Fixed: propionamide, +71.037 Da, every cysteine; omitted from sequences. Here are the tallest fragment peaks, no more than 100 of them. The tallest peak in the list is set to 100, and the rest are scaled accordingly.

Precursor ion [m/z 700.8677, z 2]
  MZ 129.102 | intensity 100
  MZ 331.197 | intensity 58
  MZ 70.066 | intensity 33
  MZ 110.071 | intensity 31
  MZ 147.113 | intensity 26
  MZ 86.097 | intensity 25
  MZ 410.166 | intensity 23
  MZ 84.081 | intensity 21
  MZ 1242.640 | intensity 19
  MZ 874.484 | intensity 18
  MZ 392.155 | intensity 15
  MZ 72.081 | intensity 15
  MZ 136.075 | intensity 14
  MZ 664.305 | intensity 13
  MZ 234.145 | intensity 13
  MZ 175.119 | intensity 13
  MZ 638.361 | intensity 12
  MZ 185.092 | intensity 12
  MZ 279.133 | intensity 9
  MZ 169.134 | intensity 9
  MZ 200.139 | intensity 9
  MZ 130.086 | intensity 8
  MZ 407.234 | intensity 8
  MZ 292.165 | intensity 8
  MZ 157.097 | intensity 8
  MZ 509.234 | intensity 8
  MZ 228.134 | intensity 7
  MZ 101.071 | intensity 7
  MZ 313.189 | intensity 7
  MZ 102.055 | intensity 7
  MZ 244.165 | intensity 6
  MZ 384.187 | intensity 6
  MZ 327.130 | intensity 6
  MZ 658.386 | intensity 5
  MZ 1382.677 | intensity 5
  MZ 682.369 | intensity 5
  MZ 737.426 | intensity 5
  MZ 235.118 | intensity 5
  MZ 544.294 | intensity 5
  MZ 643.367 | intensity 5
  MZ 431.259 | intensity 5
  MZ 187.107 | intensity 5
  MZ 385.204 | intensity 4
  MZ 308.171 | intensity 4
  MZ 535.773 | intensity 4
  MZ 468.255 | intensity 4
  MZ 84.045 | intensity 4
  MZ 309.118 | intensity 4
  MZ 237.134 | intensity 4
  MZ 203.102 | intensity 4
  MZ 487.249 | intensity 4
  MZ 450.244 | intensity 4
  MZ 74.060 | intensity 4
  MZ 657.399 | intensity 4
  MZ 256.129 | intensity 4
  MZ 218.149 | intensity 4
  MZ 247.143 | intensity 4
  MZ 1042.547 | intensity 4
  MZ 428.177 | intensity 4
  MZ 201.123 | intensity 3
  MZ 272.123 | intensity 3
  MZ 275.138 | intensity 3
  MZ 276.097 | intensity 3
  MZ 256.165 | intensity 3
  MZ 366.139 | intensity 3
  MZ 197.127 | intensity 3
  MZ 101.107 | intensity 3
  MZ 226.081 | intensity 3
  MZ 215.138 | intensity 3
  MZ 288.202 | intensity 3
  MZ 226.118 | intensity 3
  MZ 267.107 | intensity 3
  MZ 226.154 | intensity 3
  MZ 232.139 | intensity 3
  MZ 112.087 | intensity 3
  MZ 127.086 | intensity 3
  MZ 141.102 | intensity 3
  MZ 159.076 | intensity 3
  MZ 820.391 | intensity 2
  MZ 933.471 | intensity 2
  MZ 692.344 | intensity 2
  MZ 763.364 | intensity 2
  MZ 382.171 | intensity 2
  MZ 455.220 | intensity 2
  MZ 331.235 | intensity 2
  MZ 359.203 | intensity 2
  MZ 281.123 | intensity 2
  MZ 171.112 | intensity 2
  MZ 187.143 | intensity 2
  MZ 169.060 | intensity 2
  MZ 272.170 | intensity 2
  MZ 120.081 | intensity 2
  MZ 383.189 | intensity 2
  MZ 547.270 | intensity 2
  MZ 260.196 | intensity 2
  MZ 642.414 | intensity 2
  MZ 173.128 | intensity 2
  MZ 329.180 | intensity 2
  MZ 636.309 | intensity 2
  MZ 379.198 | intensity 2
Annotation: 147.113 = y1 +K, 234.145 = y2 +S, 331.197 = y3 +P, 468.255 = y4 +H, 638.361 = y6 +GI, 737.426 = y7 +V, 874.484 = y8 +H, 169.060 = b2 +AN[-17.0265], 226.081 = b3 +G, 327.130 = b4 +T, 428.177 = b5 +T, 664.305 = b7 +VH, 763.364 = b8 +V, 820.391 = b9 +G, 933.471 = b10 +I, 535.773 = b11++ +H, 129.102 = y1-H2O, 130.086 = y1-NH3, 313.189 = y3-H2O, 450.244 = y4-H2O, 309.118 = b4-H2O, 410.166 = b5-H2O, 509.234 = b6-H2O, 636.309 = a7, 692.344 = precursor-NH3++, 157.097 = internal-VG, 159.076 = internal-GT, 171.112 = internal-GI, 173.128 = internal-TV-CO, 185.092 = internal-PS, 201.123 = internal-TV, 203.102 = internal-TT, 235.118 = internal-HP, 237.134 = internal-VH, 308.171 = internal-GIH, 70.066 = imm(P), 72.081 = imm(V), 74.060 = imm(T), 84.081 = imm(K-NH3), 86.097 = imm(L/I), 101.107 = imm(K), 110.071 = imm(H)
Candidate: AN[-17.0265]GTTVHVGIHPSK - 0.70
Observed mass: 1399.721 Da

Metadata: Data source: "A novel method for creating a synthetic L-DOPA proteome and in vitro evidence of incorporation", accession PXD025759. Sample species: Homo sapiens. Conditions of this sample: strain: SH-SY5Y; material: cell lysate tryptic digest (pooled, untreated cells); treatment: none (unconverted control digest); dose: none. Digested with trypsin. The measurements were made on Q Exactive.